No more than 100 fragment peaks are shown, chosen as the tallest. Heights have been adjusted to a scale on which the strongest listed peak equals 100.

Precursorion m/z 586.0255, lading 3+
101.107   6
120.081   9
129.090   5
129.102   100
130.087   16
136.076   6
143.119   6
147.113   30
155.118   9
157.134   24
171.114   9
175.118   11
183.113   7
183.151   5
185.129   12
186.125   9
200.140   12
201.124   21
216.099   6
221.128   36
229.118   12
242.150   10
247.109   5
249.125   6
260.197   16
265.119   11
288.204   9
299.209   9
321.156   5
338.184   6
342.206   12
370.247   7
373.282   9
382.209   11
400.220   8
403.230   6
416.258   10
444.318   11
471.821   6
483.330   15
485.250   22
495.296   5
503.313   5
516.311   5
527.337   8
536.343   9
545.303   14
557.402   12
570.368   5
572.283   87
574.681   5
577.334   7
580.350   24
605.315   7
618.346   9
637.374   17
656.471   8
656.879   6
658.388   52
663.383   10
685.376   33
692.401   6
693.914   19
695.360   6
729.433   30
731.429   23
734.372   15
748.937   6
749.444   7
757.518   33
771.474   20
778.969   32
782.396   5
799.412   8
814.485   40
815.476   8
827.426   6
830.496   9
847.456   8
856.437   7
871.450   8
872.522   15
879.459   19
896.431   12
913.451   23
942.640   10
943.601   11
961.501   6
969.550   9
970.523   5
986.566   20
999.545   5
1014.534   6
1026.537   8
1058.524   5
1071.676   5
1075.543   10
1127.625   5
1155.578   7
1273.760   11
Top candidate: KAVALSDEGKTVLALLK, firm, 99%
PTMs: none
Precursor error: +2.3 ppm
Matched intensity: 40%
Backbone bonds with an ion: 16 of 16
Species: Cellulophaga lytica
Residues whose order the peaks leave open: none
Ions assigned:
101.11  a1
129.10  y1-H2O
130.09  y1-NH3
147.11  y1
183.11  b2-NH3
200.14  b2
242.15  internal AVA
260.20  y2
299.21  b3
370.25  b4
373.28  y3
444.32  y4
471.82  y9²⁺
483.33  b5
527.34  y10-H2O²⁺
536.34  y10²⁺
557.40  y5
570.37  b6
580.35  precursor-NH3³⁺
637.37  y12²⁺
656.47  y6
656.88  b13²⁺
692.40  b14²⁺
693.91  y13²⁺
729.43  y14²⁺
748.94  b15²⁺
749.44  b15²⁺+i
757.52  y7
778.97  y15²⁺
814.49  y16²⁺
871.45  b9
942.64  y9
999.55  b10
1071.68  y10
Probably mixed in: ALNTILEAGLR, charge 2, m/z 585.85; its peaks: y1 175.12, b2 185.13, y2 288.20, b4 400.22, y5 545.30, y6 658.39, y7 771.47, y8 872.52, y9 986.57

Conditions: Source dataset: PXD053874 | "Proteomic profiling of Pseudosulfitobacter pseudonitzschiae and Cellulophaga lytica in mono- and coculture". Species listed for the study: Cellulophaga lytica and Pseudosulfitobacter pseudonitzschiae. The sample: material: cells from agar colonies; medium: RMAR agar (1.2% agar). The proteins underwent trypsin digestion. Data were collected with HCD fragmentation on Orbitrap Exploris 480.